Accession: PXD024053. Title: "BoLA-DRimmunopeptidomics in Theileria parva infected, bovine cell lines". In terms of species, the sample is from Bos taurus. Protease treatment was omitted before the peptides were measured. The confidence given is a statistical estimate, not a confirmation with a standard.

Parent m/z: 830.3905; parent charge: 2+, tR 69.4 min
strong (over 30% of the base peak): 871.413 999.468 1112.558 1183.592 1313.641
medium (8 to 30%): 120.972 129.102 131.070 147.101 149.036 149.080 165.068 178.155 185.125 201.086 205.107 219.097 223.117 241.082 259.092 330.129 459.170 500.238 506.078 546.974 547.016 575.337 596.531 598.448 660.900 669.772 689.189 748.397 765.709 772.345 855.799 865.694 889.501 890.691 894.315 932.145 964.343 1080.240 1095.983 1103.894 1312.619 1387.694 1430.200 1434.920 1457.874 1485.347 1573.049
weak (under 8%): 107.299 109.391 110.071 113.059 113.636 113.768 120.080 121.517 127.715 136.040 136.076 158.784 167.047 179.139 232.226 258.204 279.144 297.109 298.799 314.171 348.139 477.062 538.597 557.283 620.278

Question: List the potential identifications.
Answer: DEREEIVQIAEEEA
Probability: 0.99
Runners-up: none close

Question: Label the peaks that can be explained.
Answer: y2 at 219.097, y3 at 348.139, b6 at 772.345, b7 at 871.413, b8 at 999.468, b8(2+) at 500.238, b9 at 1112.558, b10 at 1183.592, y2-H2O at 201.086, y3-H2O at 330.129, y4-H2O at 459.170, int(IAE) at 314.171

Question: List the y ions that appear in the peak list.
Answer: y2 and y3.

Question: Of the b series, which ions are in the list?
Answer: b6, b7, b8, b9 and b10.

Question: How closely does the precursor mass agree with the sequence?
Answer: Referenced to the computed m/z of 830.3890, the error is +1.8 ppm.